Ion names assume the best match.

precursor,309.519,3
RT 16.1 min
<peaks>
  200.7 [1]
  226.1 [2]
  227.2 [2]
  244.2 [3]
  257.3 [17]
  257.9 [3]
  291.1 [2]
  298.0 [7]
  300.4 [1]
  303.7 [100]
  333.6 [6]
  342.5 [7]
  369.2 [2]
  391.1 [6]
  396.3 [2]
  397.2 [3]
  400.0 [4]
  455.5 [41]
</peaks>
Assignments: 303.7 parent-H2O+++, 257.3 y4++, 400.0 y7++, 397.2 b4-NH3+
ID: QDGLLRPK (very strong)
Chemical formula: C40H71N13O12 | Intensity explained: 60% | Backbone bonds with an ion: 2 of 7

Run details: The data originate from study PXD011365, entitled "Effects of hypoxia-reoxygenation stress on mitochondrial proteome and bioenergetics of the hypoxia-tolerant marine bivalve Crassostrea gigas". The sample was sourced from Magallana gigas. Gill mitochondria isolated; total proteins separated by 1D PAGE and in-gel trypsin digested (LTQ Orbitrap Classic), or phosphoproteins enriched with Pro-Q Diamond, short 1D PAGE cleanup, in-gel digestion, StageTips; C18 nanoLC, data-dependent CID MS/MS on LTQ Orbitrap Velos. Recorded for this sample: material: gill mitochondria. Proteolytic enzyme: trypsin. Fragmentation: CID. Fragment tolerance: 0.5 m/z.